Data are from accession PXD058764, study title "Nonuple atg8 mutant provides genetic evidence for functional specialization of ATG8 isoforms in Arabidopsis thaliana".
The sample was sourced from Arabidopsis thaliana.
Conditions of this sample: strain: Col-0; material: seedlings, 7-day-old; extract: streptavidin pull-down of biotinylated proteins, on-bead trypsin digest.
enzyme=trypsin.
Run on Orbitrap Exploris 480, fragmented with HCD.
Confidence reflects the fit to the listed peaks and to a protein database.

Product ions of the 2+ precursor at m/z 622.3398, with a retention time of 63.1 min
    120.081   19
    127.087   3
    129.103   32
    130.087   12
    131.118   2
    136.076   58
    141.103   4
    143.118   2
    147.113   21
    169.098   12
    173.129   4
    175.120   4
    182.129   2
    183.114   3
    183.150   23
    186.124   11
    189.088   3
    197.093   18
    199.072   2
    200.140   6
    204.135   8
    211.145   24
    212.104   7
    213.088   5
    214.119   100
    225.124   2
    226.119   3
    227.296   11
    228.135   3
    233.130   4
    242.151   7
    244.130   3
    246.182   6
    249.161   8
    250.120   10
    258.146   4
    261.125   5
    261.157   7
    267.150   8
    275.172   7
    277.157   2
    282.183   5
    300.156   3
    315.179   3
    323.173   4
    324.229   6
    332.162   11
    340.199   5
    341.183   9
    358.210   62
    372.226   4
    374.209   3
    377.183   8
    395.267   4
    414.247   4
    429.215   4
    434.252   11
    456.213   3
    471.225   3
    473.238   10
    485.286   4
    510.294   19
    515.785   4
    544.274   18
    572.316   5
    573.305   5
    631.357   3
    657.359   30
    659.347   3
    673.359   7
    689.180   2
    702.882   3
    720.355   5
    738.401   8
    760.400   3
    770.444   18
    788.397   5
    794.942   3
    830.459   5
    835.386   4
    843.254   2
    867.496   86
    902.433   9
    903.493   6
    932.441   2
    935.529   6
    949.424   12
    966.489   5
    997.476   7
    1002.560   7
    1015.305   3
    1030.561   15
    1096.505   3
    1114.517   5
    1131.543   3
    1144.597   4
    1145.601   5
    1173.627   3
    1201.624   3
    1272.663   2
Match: VNYPIIADPNK
Match probability: 0.99
Modifications: none
Precursor error: +3.4 ppm
Cleavages seen: 10 of 10
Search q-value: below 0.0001
Neutral mass: 1242.665 Da
Order taken from the database: none
Assignments: 129.103 (y1-H2O); 130.087 (y1-NH3); 136.076 (imm Y); 147.113 (y1); 183.150 (PI-CO internal); 186.124 (a2); 197.093 (b2-NH3); 211.145 (PI internal); 212.104 (PN internal); 213.088 (DP internal); 214.119 (b2); 233.130 (YP-CO internal); 244.130 (y2-NH3); 261.125 (YP internal); 261.157 (y2); 300.156 (IAD internal); 324.229 (PII internal); 340.199 (y3-H2O); 341.183 (y3-NH3); 358.210 (y3); 374.209 (YPI internal); 377.183 (b3); 395.267 (PIIA internal); 434.252 (y8++); 456.213 (y4-NH3); 473.238 (y4); 510.294 (PIIAD internal); 515.785 (y9++); 544.274 (y5); 657.359 (y6); 770.444 (y7); 867.496 (y8); 966.489 (b9-NH3); 1030.561 (y9); 1144.597 (y10); 1145.601 (y10 isotope)